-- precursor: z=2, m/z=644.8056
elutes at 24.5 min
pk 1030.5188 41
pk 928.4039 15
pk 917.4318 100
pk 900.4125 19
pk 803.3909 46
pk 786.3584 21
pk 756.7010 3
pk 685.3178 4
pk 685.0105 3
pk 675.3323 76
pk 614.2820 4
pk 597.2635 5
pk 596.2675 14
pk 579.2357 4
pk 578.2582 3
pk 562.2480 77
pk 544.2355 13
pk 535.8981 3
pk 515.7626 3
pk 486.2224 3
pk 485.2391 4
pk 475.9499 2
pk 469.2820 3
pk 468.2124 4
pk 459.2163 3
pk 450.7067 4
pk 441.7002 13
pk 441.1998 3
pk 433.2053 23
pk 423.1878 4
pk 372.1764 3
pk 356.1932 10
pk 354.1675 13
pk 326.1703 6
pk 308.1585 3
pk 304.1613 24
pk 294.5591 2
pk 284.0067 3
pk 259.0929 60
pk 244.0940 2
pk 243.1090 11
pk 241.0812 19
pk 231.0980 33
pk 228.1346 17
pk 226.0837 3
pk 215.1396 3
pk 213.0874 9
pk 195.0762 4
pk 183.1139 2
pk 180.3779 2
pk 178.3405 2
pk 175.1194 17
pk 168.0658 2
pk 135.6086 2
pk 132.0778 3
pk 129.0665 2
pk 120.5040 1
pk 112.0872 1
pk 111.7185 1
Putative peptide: EEINQIEEER - near certain
PTMs: none
Elemental formula: C52H85N15O23
Calculated mass: 1287.5943 Da
Cleavages seen: 8 of 9
Protein match: SH2 domain-containing protein 4A (SH2D4A, Q9H788)
Organism: Homo sapiens
Order not shown by the fragments: none
Ion assignments:
ion	m/z
y1	175.12
y2	304.16
y3	433.21
y4	562.25
y5	675.33
y6	803.39
y7	917.43
y7 2+	459.22
y8	1030.52
y8 2+	515.76
b2	259.09
b3	372.18
b4	486.22
b5	614.28
y4-H2O	544.24
y6-NH3	786.36
y7-NH3	900.41
y7-NH3 2+	450.71
b2-H2O	241.08
b3-H2O	354.17
b4-H2O	468.21
b5-H2O	596.27
a2	231.10
internal IN	228.13
internal NQ	243.11
internal INQ	356.19
internal EINQ	485.24
immonium R-NH3	112.09

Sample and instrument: This sample is of Homo sapiens origin. MS2 fragmentation method: HCD.